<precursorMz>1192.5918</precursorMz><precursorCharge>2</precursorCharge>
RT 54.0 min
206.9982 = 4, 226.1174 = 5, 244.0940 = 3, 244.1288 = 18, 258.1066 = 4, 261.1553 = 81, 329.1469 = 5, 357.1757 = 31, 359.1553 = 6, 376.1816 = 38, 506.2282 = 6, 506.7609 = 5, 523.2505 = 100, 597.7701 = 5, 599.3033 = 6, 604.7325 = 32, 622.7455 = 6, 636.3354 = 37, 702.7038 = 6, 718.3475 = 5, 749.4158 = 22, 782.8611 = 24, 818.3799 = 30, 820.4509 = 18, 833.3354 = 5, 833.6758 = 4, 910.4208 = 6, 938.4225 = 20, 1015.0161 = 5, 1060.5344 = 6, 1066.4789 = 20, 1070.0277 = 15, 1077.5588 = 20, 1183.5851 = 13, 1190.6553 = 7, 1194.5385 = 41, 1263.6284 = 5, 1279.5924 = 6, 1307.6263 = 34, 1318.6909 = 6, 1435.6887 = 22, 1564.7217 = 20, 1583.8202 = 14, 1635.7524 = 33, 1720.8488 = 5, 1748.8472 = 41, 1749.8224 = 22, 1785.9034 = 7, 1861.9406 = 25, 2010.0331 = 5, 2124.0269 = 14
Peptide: IDQLESDHQQIQEALIFDNK [99%]
Modifications: none
Molecular formula: C103H162N28O37
Calculated mass: 2383.1656 Da
Precursor mass error: +1.5 ppm
Observed mass: 2383.169 Da
Identified fragments: 244.0940 -> int(DQ), 244.1288 -> y2-17, 258.1066 -> int(QE), 261.1553 -> y2, 329.1469 -> int(QEA), 357.1757 -> b3, 359.1553 -> y3-17, 376.1816 -> y3, 506.2282 -> y4-17, 523.2505 -> y4, 597.7701 -> b10^2, 599.3033 -> b5, 636.3354 -> y5, 718.3475 -> b12^2, 749.4158 -> y6, 782.8611 -> b13^2, 818.3799 -> b14^2, 820.4509 -> y7, 910.4208 -> a8, 938.4225 -> b8, 1060.5344 -> y9-17, 1066.4789 -> b9, 1070.0277 -> y18-17^2, 1077.5588 -> y9, 1183.5851 -> prec-18^2, 1190.6553 -> y10, 1194.5385 -> b10, 1307.6263 -> b11, 1318.6909 -> y11, 1435.6887 -> b12, 1564.7217 -> b13, 1583.8202 -> y13, 1635.7524 -> b14, 1720.8488 -> a15, 1748.8472 -> b15, 1785.9034 -> y15, 1861.9406 -> b16, 2124.0269 -> b18

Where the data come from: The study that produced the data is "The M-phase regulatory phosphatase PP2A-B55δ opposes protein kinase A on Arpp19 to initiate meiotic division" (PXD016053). The biological source of the sample is Xenopus laevis. Digestion enzyme: trypsin. These spectra were measured on Q Exactive Plus.